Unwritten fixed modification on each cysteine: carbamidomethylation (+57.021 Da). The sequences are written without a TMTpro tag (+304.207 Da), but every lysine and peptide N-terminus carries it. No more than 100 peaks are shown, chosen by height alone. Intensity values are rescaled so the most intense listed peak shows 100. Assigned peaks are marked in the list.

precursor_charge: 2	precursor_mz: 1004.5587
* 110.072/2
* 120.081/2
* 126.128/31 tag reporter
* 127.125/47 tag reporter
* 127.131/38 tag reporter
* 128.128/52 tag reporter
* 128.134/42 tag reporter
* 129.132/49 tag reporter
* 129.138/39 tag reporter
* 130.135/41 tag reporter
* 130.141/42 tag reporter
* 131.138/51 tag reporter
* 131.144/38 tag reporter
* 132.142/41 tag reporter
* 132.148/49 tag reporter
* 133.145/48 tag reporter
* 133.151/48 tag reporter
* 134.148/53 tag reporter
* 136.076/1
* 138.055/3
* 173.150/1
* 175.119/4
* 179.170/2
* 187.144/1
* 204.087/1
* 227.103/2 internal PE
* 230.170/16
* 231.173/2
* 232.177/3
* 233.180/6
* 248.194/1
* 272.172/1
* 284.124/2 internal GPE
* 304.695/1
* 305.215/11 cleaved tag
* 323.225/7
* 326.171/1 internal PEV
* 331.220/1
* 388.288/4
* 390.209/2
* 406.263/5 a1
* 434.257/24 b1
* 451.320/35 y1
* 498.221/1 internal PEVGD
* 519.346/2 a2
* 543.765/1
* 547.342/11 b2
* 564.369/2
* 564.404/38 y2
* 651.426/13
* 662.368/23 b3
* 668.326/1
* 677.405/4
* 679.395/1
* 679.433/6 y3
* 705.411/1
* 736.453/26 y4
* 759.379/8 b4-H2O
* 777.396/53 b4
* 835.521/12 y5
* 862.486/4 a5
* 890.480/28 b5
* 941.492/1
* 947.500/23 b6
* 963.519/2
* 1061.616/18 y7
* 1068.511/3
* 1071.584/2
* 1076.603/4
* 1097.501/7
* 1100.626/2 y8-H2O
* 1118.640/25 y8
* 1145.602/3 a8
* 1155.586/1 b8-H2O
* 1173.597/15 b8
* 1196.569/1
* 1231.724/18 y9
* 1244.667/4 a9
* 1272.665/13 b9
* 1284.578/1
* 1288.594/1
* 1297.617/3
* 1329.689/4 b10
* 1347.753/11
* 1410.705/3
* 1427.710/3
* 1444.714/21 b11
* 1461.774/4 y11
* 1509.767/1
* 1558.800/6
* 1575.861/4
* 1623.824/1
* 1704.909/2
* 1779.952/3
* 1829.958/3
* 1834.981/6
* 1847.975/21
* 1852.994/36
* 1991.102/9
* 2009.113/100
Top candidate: EIDDLGPEVGDIK (confidence 0.99)
Molecular formula: C76[13C]14H148N16[15N]4O30 | Error: +0.4 ppm | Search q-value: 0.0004 | Stretches of unproven order: P7-E8

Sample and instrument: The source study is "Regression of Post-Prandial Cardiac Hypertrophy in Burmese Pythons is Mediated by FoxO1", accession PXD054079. In terms of species, the sample is from Python bivittatus. Sample conditions: material: heart ventricle tissue; mixed: pooled feeding timepoints (TMT multiplex). The digesting enzyme was trypsin. Run on Q Exactive HF-X. Fragments with a clear isotope pattern were recalculated as singly charged ions.